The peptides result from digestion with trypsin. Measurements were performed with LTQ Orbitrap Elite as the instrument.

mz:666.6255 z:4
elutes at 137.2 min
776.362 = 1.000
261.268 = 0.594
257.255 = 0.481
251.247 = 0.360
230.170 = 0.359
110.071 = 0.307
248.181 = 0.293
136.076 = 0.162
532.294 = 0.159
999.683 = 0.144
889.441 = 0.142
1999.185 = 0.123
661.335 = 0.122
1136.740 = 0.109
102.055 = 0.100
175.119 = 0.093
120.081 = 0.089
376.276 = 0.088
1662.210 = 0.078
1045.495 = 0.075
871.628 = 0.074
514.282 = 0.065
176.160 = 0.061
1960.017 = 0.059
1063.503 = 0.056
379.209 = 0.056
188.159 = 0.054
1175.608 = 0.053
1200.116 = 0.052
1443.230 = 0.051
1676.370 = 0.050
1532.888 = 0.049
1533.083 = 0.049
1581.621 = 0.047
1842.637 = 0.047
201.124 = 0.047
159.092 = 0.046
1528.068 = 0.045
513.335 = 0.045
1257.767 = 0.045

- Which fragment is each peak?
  [(175.119, "y1 +R"), (871.628, "y5"), (999.683, "y6 +Q"), (1136.740, "y7 +H"), (532.294, "b3 +(+229.16)-SQS"), (661.335, "b4 +E"), (776.362, "b5 +D"), (889.441, "b6 +L"), (1063.503, "b8 +SS"), (514.282, "b3-H2O"), (1045.495, "b8-H2O"), (201.124, "LS internal"), (379.209, "LHQ internal"), (102.055, "E immonium"), (110.071, "H immonium"), (136.076, "Y immonium"), (230.170, "tag ion")]

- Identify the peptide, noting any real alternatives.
  (+229.16)-SQSEDLSSTSYLHQLLLK(+229.16)R [near certain]